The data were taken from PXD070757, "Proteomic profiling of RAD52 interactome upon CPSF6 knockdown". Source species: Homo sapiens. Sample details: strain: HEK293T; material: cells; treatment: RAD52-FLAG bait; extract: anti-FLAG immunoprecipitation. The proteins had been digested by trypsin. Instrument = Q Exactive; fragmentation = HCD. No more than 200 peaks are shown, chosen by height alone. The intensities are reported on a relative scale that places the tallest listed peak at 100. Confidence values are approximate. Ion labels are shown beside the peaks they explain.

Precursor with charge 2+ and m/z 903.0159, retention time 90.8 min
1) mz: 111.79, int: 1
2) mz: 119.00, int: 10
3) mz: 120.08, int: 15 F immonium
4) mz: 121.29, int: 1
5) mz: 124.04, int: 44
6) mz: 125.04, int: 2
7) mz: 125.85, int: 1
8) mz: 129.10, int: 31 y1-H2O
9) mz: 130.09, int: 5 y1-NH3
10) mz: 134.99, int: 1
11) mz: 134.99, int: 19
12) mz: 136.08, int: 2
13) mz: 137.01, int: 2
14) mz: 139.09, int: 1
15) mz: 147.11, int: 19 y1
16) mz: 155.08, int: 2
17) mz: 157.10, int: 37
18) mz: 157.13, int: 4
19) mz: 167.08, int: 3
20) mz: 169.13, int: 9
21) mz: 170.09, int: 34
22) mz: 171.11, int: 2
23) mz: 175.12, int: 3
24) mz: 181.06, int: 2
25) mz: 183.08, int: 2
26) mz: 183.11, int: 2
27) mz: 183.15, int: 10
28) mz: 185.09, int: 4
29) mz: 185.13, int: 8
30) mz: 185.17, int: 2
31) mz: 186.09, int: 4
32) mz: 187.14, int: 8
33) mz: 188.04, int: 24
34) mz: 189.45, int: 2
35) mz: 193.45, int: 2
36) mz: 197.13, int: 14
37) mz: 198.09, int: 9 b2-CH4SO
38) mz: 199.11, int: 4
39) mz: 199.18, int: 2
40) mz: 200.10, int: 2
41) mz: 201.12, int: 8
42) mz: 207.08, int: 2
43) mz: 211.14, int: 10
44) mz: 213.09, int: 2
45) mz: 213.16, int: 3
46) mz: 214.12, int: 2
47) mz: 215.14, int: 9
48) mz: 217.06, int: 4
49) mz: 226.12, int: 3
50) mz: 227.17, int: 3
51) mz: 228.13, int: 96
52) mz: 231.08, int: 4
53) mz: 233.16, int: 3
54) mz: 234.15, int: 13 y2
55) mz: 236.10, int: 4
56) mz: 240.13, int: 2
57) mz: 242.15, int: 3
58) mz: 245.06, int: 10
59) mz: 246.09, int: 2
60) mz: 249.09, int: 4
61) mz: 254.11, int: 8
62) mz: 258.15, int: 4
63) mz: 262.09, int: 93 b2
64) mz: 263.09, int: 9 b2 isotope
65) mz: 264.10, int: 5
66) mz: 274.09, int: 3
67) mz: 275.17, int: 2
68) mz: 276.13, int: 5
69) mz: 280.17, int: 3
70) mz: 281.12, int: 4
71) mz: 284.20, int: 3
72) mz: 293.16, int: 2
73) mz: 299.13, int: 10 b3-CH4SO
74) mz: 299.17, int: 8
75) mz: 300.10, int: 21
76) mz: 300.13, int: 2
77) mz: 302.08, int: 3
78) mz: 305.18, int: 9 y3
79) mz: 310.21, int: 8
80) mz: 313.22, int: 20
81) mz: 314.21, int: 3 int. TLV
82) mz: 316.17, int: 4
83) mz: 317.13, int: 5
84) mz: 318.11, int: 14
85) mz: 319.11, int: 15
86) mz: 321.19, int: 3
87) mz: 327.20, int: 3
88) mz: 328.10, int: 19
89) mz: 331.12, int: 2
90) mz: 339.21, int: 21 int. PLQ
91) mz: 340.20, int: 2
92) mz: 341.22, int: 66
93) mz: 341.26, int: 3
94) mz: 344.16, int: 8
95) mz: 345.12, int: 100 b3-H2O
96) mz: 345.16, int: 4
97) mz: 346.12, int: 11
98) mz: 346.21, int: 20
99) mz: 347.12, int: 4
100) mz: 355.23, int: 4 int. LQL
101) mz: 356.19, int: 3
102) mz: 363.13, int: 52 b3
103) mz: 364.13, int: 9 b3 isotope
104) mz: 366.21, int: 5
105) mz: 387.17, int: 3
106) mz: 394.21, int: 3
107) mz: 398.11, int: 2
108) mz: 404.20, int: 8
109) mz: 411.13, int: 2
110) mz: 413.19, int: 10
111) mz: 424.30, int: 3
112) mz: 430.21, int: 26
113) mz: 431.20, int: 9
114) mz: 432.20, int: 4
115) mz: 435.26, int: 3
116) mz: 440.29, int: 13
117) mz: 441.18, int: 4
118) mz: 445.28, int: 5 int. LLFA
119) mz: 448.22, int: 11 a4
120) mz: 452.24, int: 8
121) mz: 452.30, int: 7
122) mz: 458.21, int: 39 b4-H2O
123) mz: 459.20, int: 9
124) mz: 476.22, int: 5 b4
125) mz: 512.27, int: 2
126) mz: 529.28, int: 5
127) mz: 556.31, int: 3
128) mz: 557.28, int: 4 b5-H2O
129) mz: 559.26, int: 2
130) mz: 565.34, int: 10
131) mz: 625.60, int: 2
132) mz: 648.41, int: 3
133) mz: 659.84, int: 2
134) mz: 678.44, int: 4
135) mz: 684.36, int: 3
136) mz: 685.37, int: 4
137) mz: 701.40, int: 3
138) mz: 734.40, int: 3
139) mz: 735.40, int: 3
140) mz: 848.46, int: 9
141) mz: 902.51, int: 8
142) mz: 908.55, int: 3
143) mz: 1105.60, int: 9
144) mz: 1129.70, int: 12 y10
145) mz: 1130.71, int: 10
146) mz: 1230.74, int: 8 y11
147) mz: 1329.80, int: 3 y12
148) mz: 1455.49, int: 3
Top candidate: [+57.0215]-GM[+15.9949]TLVTPLQLLLFASK
Posterior probability: 90%
Mods: carbamidomethylation on the N-terminus and oxidation on M2; Calculated monoisotopic mass: 1804.0168 Da; Share of listed intensity explained: 34%; Backbone bonds with an ion: 8 of 15; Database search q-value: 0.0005; Protein's organism: Homo sapiens; Precursor neutral mass: 1804.017 Da